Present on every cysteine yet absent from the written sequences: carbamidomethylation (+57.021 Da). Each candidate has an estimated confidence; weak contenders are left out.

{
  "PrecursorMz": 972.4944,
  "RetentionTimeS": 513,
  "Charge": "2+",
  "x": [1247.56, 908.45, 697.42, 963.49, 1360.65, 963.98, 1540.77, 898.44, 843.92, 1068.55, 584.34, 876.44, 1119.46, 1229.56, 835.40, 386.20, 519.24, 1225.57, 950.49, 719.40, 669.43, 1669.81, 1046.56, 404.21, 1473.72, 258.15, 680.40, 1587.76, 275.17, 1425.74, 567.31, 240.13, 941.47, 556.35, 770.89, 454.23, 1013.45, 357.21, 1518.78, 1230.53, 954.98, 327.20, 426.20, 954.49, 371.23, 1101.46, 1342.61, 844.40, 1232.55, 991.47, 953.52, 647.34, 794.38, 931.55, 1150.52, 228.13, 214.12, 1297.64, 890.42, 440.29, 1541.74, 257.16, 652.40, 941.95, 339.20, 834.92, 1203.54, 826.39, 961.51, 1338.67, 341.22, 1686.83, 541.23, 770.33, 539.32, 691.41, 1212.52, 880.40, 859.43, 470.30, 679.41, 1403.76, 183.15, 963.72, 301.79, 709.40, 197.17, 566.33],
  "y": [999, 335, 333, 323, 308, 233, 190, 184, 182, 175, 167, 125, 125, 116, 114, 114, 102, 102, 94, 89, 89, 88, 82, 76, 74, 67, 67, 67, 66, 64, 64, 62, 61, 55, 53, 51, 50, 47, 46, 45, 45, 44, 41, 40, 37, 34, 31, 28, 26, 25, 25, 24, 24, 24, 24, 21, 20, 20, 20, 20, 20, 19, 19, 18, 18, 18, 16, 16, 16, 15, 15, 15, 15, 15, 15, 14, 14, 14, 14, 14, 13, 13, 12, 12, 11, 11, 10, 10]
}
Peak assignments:
275.17 y2 +QK
404.21 y3 +E
519.24 y4 +D
647.34 y5 +K
876.44 y7 +TQ
1013.45 y8 +D(na)
1150.52 y9 +H
1247.56 y10 +P
1360.65 y11 +L
1473.72 y12 +I
1587.76 y13 +N
794.38 y13(2+)
1686.83 y14 +V
843.92 y14(2+)
908.45 y15(2+) +E
258.15 b2 +KE
357.21 b3 +V
584.34 b5 +NI
697.42 b6 +L
931.55 b8 +PH
1068.55 b9 +D(na)
1297.64 b11 +TQ
1425.74 b12 +K
1540.77 b13 +D
770.89 b13(2+)
1669.81 b14 +E
835.40 b14(2+)
257.16 y2-18
386.20 y3-18
859.43 y7-17
1229.56 y10-18
1230.53 y10-17
834.92 y14-18(2+)
240.13 b2-18
339.20 b3-18
454.23 b4-17
566.33 b5-18
567.31 b5-17
679.41 b6-18
680.40 b6-17
890.42 b15-18(2+)
556.35 a5
669.43 a6
963.49 p-18(2+)
963.98 p-17(2+)
214.12 internal VN
228.13 internal NI
327.20 internal VNI
341.22 internal NIL
440.29 internal VNIL
Potential peptides:
1. KEVNILPHDTQKDEQK + a sodium ion in place of a proton (+21.982 Da) (site open) (90%)
Protein match: Conidiation-specific protein 6 (SMACR_05208, A0A8S8ZSI3); Protein positions: 10-25; Taxon: Sordaria macrospora

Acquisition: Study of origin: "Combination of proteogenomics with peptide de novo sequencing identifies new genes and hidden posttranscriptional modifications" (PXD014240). Biological source: Sordaria macrospora. Sample conditions: strain: R19027 (wild type); genotype: wild type; genome: PRJNA391581; material: mycelium; time: 7 days; medium: BMM liquid medium; method: trypsin digestion, pH 8. Enzymatic digestion was performed using trypsin.